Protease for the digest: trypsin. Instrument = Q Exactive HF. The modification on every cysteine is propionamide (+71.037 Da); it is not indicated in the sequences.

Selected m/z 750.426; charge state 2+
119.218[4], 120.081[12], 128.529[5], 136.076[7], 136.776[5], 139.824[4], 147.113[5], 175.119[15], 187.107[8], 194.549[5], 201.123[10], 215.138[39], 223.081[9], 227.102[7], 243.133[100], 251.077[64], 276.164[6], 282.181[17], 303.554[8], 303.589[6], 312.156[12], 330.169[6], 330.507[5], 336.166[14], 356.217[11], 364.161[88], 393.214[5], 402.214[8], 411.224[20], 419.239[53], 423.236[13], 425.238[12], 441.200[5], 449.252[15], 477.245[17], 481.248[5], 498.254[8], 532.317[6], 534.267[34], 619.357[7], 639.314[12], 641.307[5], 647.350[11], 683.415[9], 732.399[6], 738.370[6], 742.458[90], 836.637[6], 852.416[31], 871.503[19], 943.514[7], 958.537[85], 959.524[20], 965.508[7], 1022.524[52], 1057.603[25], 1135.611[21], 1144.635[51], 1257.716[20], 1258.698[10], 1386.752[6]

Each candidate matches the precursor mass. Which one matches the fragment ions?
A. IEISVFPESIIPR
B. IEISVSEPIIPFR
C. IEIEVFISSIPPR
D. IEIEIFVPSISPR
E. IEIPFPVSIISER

Option B. Per candidate, the matched b and y ions number 8 for A, 11 for B, 6 for C, 6 for D and 6 for E.

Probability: 99%
Peak identities:
- imm. F, 120.081
- y1, 175.119
- internal-SV, 187.107
- internal-IS, 201.123
- a2, 215.138
- internal-EP, 227.102
- b2, 243.133
- b3, 356.217
- y3-NH3, 402.214
- y3, 419.239
- b4-H2O, 425.238
- y6, 742.458
- y7, 871.503
- y8, 958.537
- y9, 1057.603
- y10, 1144.635
- y11, 1257.716
- y12, 1386.752